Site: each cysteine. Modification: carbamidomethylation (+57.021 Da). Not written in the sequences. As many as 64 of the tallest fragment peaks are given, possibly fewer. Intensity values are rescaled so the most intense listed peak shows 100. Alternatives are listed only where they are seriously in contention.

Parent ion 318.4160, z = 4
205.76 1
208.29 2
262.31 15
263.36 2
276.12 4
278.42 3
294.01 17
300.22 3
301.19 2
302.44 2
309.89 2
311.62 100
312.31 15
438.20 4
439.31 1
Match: DRS[+79.9663]PLPPPRR
Assignment confidence: 90%
PTMs: phosphorylation on S3; Theoretical neutral mass: 1269.6343 Da; Matched intensity: 73%; Bond coverage: 2 of 9; Neutral mass: 1269.635 Da; Order taken from the database: D1-S3, P4-L5, P6-R10
Peak annotations: y5++ at 311.62; y7+++ at 278.42; b4-H3PO4+ at 438.20; b5-H3PO4++ at 276.12; prec-H3PO4++++ at 294.01

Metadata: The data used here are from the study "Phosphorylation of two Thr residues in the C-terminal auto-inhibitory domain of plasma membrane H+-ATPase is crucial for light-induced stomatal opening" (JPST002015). The biological source of the sample is Arabidopsis thaliana. The sample: material: guard cell protoplasts; extract: phosphopeptides (HAMMOC enrichment). Proteolytic enzyme: trypsin. Spectra from LTQ Orbitrap. Expect fragment mass errors of up to 0.5 m/z.